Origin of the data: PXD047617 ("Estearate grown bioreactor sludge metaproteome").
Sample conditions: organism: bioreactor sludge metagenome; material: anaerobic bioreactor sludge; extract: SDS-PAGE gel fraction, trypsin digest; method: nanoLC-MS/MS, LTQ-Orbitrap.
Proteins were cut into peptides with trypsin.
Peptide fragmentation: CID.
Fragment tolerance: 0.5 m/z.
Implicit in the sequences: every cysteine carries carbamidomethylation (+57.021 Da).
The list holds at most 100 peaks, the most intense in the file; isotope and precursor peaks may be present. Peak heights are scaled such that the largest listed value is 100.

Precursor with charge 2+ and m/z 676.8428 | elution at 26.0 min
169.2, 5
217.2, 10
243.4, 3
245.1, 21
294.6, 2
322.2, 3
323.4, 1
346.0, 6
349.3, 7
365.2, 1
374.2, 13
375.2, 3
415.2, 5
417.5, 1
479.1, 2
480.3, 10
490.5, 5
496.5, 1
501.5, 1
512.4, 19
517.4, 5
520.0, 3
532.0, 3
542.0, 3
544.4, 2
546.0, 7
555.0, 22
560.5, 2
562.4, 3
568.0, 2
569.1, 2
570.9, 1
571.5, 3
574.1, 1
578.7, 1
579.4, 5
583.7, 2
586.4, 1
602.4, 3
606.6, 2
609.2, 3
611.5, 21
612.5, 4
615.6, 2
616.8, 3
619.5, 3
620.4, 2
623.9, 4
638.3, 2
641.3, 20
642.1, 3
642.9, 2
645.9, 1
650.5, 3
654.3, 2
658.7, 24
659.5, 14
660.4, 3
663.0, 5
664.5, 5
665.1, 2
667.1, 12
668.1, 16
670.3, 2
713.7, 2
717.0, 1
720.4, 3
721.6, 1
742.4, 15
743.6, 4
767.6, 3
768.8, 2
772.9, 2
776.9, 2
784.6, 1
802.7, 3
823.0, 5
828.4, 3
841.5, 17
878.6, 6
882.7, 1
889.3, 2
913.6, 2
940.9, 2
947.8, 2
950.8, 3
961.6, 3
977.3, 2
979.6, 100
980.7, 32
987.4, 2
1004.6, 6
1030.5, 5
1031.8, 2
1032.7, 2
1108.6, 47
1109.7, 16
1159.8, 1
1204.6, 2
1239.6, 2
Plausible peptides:
#1 LMEPDGVVYTTK (prob. 0.99)
Formula: C60H97N13O20S
Theoretical neutral mass: 1351.6694 Da
Bond coverage: 7 of 11
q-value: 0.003
Measured neutral mass: 1351.671 Da
Order not shown by the fragments: P4-D5, G6-V7, T10-K12
Peak identities:
- y3 +TTK, 349.3
- y4 +Y, 512.4
- y5 +V, 611.5
- y7 +GV, 767.6
- y9 +PD, 979.6
- y10 +E, 1108.6
- y10(2+), 555.0
- y11 +M, 1239.6
- b2 +LM, 245.1
- b3 +E, 374.2
- b7, 742.4
- b8 +V, 841.5
- b9 +Y, 1004.6
- y9-H2O, 961.6
- a2, 217.2
- precursor-H2O(2+), 668.1
- b3+i, 375.2
- y5+i, 612.5
- b7+i, 743.6
- y9+i, 980.7
- y10+i, 1109.7